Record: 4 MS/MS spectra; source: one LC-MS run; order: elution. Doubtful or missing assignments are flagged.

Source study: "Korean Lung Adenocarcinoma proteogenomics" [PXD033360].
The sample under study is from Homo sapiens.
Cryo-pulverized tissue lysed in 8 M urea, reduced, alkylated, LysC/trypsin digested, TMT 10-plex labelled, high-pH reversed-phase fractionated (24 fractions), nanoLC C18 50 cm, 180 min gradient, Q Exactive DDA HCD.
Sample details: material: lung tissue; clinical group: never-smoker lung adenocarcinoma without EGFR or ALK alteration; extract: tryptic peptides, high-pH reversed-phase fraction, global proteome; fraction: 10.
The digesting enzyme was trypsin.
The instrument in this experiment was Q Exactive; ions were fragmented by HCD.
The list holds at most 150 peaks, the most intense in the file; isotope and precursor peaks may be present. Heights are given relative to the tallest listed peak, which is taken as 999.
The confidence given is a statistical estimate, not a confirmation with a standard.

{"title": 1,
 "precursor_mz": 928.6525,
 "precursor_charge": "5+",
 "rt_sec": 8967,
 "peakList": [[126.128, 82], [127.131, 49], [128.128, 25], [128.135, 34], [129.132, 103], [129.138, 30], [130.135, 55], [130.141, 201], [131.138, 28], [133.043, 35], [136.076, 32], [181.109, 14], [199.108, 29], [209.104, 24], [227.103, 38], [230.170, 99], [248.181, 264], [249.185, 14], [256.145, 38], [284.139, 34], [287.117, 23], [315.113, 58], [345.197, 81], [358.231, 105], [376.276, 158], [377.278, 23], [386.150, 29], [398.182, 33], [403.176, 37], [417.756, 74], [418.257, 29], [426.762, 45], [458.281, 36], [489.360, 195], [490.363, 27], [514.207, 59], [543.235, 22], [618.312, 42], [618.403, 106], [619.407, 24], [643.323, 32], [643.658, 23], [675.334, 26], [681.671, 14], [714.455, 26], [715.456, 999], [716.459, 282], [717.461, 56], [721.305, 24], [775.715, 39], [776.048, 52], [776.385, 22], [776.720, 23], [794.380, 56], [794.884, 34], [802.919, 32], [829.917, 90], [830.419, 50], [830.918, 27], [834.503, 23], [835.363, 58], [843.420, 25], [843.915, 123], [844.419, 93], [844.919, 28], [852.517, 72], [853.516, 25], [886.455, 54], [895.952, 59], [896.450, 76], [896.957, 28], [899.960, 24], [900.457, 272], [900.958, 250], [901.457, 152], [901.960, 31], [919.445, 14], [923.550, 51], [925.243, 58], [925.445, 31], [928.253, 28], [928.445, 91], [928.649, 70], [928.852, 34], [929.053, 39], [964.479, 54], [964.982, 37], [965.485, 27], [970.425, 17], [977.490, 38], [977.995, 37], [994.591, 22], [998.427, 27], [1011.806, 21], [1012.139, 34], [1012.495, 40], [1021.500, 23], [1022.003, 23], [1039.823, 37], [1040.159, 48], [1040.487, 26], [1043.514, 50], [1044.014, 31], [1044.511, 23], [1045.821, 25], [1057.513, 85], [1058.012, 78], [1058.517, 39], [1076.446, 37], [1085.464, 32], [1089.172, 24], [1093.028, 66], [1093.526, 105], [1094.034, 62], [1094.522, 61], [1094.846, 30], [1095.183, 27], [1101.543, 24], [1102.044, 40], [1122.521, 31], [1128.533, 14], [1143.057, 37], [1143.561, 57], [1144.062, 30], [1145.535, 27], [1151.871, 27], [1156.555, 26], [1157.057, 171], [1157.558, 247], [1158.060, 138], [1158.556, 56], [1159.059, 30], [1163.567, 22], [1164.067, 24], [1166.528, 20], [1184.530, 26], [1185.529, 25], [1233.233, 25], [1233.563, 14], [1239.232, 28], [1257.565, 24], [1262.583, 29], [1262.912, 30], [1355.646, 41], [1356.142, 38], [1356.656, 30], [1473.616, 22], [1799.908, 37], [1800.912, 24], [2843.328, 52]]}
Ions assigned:
y1 +K(tmt)	376.276
b1 +(tmt)-D	345.197
b2 +L	458.281
b3 +C(cam)	618.312
b4 +G	675.334
b5 +C(cam)	835.363
b6 +Y	998.427
b7 +S	1085.464
b8 +V	1184.530
b30+++	1262.583
y12-NH3++	794.380
parent^5	928.253
imm C(cam)	133.043
imm Y	136.076
tag ion	230.170
reporter	126.128
reporter	127.131
reporter	128.128
reporter	128.135
reporter	129.132
reporter	129.138
reporter	130.135
reporter	130.141
reporter	131.138
y1 isotope	377.278
y12-NH3++ isotope	794.884
b8 isotope	1185.529
b30+++ isotope	1262.912
Best hit: (tmt)-DLC(cam)GC(cam)YSVSSVLPGC(cam)AEPWNHGK(tmt)TFTC(cam)TAAYPESK(tmt) via the M+2 peak
Match probability: 85%
Alternatives: another sequence or form [15%]
Modified residues: a TMT 6/10/11-plex tag on the N-terminus, carbamidomethylation on C3, carbamidomethylation on C5, carbamidomethylation on C15, a TMT 6/10/11-plex tag on K23, carbamidomethylation on C27 and a TMT 6/10/11-plex tag on K35 | Protein: Immunoglobulin heavy constant alpha 1 (IGHA1, P01876) | Position in protein: 178-212 | Species: Homo sapiens

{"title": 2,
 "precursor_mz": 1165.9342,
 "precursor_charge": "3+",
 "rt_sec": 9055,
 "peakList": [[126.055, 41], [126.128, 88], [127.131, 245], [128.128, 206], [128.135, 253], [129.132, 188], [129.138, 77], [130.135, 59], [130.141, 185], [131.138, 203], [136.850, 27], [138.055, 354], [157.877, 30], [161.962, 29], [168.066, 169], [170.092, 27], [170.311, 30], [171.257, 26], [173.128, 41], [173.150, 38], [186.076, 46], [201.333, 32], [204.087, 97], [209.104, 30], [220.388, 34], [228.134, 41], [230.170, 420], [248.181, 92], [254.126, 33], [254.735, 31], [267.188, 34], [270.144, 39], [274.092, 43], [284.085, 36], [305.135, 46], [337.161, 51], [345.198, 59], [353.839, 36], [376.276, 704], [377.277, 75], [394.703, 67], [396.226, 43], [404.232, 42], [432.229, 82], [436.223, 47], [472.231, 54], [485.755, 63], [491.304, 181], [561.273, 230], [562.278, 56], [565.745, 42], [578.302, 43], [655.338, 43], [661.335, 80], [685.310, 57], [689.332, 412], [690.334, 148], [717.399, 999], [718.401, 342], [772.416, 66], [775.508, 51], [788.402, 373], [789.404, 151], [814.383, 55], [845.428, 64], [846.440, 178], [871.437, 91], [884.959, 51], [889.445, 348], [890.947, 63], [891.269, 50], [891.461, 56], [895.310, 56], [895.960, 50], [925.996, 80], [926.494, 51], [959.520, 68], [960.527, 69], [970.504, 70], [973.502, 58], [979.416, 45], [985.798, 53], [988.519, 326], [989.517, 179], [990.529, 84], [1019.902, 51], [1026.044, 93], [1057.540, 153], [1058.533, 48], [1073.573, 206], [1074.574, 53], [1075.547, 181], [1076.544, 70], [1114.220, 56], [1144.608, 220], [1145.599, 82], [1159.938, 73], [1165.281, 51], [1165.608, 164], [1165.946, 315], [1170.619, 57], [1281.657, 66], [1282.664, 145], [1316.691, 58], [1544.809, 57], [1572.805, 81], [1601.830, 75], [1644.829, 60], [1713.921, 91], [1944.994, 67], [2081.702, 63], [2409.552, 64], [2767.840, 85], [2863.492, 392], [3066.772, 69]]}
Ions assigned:
y1 +K(tmt)	376.276
y2 +D	491.304
y4 +PE	717.399
y5 +E	846.440
y6 +L	959.520
y7 +N	1073.573
y8 +A	1144.608
y9 +H	1281.657
y14++	890.947
b1 +(tmt)-D	345.198
b2 +S	432.229
b3 +E	561.273
b4 +Q	689.332
b5 +V	788.402
b6 +T	889.445
b7 +V	988.519
b8 +S	1075.547
b10 +LQ	1316.691
b14	1713.921
b15++ +H	925.996
b6-H2O	871.437
b7-H2O	970.504
b8-H2O	1057.540
b9-H2O	1170.619
a2	404.232
a4	661.335
a7	960.527
int. HA	209.104
int. QV	228.134
int. HAGA	337.161
tag ion	230.170
reporter	126.128
reporter	127.131
reporter	128.128
reporter	128.135
reporter	129.132
reporter	129.138
reporter	130.135
reporter	130.141
reporter	131.138
y1 isotope	377.277
b3 isotope	562.278
b4 isotope	690.334
y4 isotope	718.401
b5 isotope	789.404
b15++ isotope	926.494
b7 isotope	989.517
y7 isotope	1074.574
b8 isotope	1076.544
y9 isotope	1282.664
Best hit: (tmt)-DSEQVTVSLQNLGIHAGAYHANLEPEDK(tmt) via the M+2 peak
Match probability: 55%
Alternatives: (tmt)-DSEQVTVSLQN(deam)LGIHAGAYHANLEPEDK(tmt) via the M+1 peak [40%]
Protein: ATP-dependent DNA helicase Q1 (RECQL, P46063) | Position in protein: 326-353 | Species: Homo sapiens

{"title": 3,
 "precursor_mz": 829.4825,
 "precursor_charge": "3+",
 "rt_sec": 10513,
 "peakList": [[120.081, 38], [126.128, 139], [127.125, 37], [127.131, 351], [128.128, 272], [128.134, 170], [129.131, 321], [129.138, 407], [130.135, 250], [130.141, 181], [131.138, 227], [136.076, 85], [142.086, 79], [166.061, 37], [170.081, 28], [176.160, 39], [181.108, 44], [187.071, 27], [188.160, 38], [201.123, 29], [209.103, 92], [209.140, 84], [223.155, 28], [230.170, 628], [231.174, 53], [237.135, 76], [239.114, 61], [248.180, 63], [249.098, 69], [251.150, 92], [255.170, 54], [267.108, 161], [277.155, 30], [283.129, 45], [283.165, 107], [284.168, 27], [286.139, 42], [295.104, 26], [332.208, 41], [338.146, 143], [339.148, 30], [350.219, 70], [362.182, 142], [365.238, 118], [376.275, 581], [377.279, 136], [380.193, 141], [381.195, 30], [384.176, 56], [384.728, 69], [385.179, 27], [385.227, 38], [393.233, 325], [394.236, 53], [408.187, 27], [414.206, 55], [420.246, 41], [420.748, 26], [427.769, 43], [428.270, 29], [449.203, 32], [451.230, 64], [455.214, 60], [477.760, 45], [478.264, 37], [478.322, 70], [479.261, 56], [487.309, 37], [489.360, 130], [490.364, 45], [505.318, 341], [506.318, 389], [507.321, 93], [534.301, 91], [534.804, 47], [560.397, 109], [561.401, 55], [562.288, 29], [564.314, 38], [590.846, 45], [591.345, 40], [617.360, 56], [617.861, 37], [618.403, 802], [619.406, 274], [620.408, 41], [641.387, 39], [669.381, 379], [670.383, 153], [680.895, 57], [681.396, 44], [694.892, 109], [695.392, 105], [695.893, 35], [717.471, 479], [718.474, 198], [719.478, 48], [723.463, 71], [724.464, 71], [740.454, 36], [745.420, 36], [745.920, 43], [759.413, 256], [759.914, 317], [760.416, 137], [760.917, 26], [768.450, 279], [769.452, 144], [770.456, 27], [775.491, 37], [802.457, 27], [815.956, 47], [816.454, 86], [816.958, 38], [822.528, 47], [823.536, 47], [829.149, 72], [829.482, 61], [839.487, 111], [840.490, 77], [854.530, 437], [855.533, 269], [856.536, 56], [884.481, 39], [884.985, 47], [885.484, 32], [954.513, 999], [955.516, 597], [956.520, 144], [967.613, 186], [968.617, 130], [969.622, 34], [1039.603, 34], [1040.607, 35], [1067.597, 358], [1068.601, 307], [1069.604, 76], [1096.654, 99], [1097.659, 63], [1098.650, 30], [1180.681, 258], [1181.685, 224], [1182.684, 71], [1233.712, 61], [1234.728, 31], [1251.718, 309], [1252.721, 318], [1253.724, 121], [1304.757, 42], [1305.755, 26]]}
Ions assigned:
y1 +K(tmt)	376.275
y2 +E	505.318
y3 +L	618.403
y4 +V	717.471
y5 +H	854.530
y5++	427.769
y6 +I	967.613
y7 +E	1096.654
y8 +H	1233.712
y8++	617.360
y9 +A	1304.757
b1 +(tmt)-Y	393.233
b2 +I	506.318
b3 +Y	669.381
b4 +V	768.450
b5 +A	839.487
b6 +D	954.513
b7 +I	1067.597
b8 +L	1180.681
b9 +A	1251.718
b10++ +H	694.892
b11++ +E	759.413
b12++ +I	815.956
b13++ +H	884.481
y2-H2O	487.309
a1	365.238
a2	478.322
a3	641.387
a4	740.454
a7	1039.603
int. AH-CO	181.108
int. AD	187.071
int. AH	209.103
int. HV-CO	209.140
int. IH-CO	223.155
int. HV	237.135
int. HE-CO	239.114
int. HE-H2O	249.098
int. IH	251.150
int. HE	267.108
int. IY	277.155
int. VAD	286.139
int. AHE	338.146
int. IHV	350.219
int. HEI-H2O	362.182
int. HEI	380.193
int. YVAD	449.203
int. LAHE	451.230
int. EIHV	479.261
imm Y	136.076
tag ion	230.170
reporter	126.128
reporter	127.125
reporter	127.131
reporter	128.128
reporter	128.134
reporter	129.131
reporter	129.138
reporter	130.135
reporter	130.141
reporter	131.138
tag ion isotope	231.174
int. AHE isotope	339.148
y1 isotope	377.279
int. HEI isotope	381.195
b1 isotope	394.236
y5++ isotope	428.270
b2 isotope	507.321
y8++ isotope	617.861
y3 isotope	619.406
y3 2nd isotope	620.408
b3 isotope	670.383
b10++ isotope	695.392
b10++ 2nd isotope	695.893
y4 isotope	718.474
y4 2nd isotope	719.478
b11++ isotope	759.914
b11++ 2nd isotope	760.416
b11++ 3rd isotope	760.917
b4 isotope	769.452
b4 2nd isotope	770.456
b12++ isotope	816.454
b12++ 2nd isotope	816.958
b5 isotope	840.490
y5 isotope	855.533
y5 2nd isotope	856.536
b13++ isotope	884.985
b13++ 2nd isotope	885.484
b6 isotope	955.516
b6 2nd isotope	956.520
y6 isotope	968.617
y6 2nd isotope	969.622
a7 isotope	1040.607
b7 isotope	1068.601
b7 2nd isotope	1069.604
y7 isotope	1097.659
b8 isotope	1181.685
b8 2nd isotope	1182.684
b9 isotope	1252.721
b9 2nd isotope	1253.724
y9 isotope	1305.755
Best hit: (tmt)-YIYVADILAHEIHVLEK(tmt) via the M+2 peak
Match probability: 99%
Alternatives: none
Modified residues: a TMT 6/10/11-plex tag on the N-terminus and a TMT 6/10/11-plex tag on K17 | Protein: Serum paraoxonase/arylesterase 2 (PON2, Q15165) | Position in protein: 233-249 | Species: Homo sapiens

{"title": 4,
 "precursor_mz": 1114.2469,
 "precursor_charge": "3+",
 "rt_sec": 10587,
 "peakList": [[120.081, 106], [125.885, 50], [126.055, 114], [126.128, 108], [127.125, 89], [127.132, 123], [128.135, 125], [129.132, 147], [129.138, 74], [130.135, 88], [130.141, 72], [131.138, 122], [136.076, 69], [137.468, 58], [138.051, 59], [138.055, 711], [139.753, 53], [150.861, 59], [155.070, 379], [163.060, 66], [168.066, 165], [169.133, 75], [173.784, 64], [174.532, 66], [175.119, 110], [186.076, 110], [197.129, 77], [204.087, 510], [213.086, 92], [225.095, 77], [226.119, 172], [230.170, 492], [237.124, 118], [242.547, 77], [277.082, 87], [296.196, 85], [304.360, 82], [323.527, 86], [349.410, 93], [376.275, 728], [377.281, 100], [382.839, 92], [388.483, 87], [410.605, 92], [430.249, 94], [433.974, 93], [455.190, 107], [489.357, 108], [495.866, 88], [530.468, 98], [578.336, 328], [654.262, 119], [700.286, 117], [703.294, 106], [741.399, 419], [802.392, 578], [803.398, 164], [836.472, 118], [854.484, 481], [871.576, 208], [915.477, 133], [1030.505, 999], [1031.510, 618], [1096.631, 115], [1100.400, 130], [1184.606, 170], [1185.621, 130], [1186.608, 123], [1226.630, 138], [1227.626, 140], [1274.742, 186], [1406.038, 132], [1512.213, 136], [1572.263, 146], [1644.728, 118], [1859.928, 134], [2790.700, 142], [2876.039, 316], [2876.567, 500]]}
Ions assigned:
y1 +K(tmt)	376.275
y3 +SD	578.336
y4 +Y	741.399
y5 +I	854.484
b2 +(tmt)-AE	430.249
b5 +WAD	802.392
b6 +I	915.477
b7 +D	1030.505
b9 +PV	1226.630
y5-H2O	836.472
int. PVV	296.196
int. PQND	455.190
imm Y	136.076
tag ion	230.170
reporter	126.128
reporter	127.125
reporter	127.132
reporter	128.135
reporter	129.132
reporter	129.138
reporter	130.135
reporter	130.141
reporter	131.138
y1 isotope	377.281
b5 isotope	803.398
b7 isotope	1031.510
b9 isotope	1227.626
Best hit: (tmt)-AEWADIDPVPQNDGPNPVVQIIYSDK(tmt) via the M+2 peak
Match probability: 55%
Alternatives: (tmt)-AEWADIDPVPQN(deam)DGPNPVVQIIYSDK(tmt) via the M+1 peak [15%]; (tmt)-AEWADIDPVPQNDGPN(deam)PVVQIIYSDK(tmt) via the M+1 peak [10%]; another sequence or form [20%]
Protein: Protein farnesyltransferase/geranylgeranyltransferase type-1 subunit alpha (FNTA, P49354) | Position in protein: 70-95 | Species: Homo sapiens